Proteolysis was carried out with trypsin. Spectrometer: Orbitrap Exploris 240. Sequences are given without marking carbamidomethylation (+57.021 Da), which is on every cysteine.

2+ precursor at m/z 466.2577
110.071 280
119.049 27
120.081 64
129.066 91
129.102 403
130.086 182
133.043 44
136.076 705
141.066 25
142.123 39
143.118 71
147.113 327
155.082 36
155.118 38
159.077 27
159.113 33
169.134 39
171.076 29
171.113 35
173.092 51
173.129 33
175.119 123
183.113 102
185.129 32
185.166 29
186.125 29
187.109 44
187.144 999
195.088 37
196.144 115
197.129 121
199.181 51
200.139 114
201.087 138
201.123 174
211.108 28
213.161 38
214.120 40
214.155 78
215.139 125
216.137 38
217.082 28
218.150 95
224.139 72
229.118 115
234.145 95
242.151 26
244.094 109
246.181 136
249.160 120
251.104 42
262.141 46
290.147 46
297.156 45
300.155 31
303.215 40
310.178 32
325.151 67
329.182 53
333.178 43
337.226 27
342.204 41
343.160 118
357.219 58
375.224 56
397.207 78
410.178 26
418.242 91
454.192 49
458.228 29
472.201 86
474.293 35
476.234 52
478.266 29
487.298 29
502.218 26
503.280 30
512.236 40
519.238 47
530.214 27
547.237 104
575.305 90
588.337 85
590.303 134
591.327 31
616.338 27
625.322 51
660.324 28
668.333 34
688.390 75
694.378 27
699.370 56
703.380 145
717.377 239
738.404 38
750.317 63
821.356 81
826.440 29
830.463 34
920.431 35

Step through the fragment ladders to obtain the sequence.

The neutral mass is 930.501 Da for the 2+ precursor at m/z 466.2577.

Reading from the C-terminal end, the y series starts at water plus a proton (19.018):
y1 147.113: +128.095 = K
y2 246.181: +99.068 = V
y3 375.224: +129.043 = E
y4 474.293: +99.069 = V
y5 588.337: +114.044 = N
y6 717.377: +129.040 = E
y7 830.463: +113.086 = L/I
Between the last y ion and the whole peptide (MH+): 101.05 = T

b ladder, starting at 1.007 for a proton, read from the N-terminus:
b2 215.139: +214.132 = a mass that would fit L/I + T
b4 458.228: +243.089 = a mass that would fit D + Q, or E + N, or G + W

The peptide assignment is TLENVEVK, for which the calculated mass is 930.502 Da. Caveat: nothing in these steps tells L from I.

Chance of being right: 0.99
Peaks accounted for:
- 129.10: y(1)-H2O
- 130.09: y(1)-NH3
- 147.11: y(1)
- 187.14: a(2)
- 197.13: b(2)-H2O
- 215.14: b(2)
- 246.18: y(2)
- 325.15: ENV-H2O internal
- 343.16: ENV internal
- 375.22: y(3)
- 458.23: b(4)
- 472.20: ENVE internal
- 474.29: y(4)
- 588.34: y(5)
- 699.37: y(6)-H2O
- 717.38: y(6)
- 830.46: y(7)